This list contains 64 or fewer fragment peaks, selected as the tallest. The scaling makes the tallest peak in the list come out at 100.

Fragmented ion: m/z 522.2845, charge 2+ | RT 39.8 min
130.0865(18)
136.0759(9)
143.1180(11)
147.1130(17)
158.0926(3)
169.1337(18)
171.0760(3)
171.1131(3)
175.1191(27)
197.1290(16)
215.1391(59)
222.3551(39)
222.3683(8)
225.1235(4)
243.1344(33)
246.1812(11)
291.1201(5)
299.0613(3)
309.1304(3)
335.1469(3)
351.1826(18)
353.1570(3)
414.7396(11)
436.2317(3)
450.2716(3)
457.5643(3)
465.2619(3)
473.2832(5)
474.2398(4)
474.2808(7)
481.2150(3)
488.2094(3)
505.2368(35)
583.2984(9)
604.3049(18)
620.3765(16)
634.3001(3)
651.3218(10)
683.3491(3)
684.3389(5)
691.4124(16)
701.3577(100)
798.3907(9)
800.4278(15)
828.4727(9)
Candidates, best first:
* NTHAGIGFVK [secure]
Formula: C47H74N14O13
Precursor error: -1.5 ppm
Bonds covered: 9 of 9
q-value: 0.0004
From protein: Deoxyribonuclease TATDN1 (KK1_003209, A0A151SQB0)
Organism: Cajanus cajan
Order not shown by the fragments: none
Ion assignments: y1 +K at 147.11; y2 +V at 246.18; y4 +GF at 450.27; y6 +GI at 620.38; y7 +A at 691.41; y8 +H at 828.47; y8²⁺ at 414.74; y9²⁺ +T at 465.26; b3 +NTH at 353.16; b5 +AG at 481.22; b7 +IG at 651.32; b8 +F at 798.39; y1-NH3 at 130.09; b3-H2O at 335.15; b7-NH3 at 634.30

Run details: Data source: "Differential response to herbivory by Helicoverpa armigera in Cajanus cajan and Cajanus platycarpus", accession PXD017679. The sample was prepared from Cajanus cajan. Recorded for this sample: material: leaf. The proteins were cleaved with trypsin. Instrument used: Q Exactive HF.